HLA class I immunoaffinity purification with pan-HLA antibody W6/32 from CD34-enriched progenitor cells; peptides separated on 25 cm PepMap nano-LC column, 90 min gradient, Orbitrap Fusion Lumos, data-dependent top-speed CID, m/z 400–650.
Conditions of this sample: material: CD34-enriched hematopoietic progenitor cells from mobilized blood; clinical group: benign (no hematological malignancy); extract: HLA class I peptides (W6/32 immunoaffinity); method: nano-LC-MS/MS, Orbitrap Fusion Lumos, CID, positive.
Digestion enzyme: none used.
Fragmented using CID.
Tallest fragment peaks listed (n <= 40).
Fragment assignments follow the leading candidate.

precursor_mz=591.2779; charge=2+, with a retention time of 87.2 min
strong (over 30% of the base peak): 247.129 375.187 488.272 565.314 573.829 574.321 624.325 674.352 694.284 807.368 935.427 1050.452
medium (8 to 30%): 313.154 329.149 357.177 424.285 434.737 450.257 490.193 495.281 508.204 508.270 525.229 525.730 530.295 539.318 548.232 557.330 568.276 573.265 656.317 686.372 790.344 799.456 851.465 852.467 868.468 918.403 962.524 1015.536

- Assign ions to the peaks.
  247.13 [y2], 375.19 [y3], 488.27 [y4], 674.35 [y5], 508.20 [b4], 694.28 [b5], 807.37 [b6], 935.43 [b7], 1050.45 [b8], 357.18 [y3-H2O], 490.19 [b4-H2O], 790.34 [b6-NH3], 918.40 [b7-NH3]

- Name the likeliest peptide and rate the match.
  NYTEWLQDL
Chance of being right: 99%

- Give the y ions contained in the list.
  y2, y3, y4 and y5.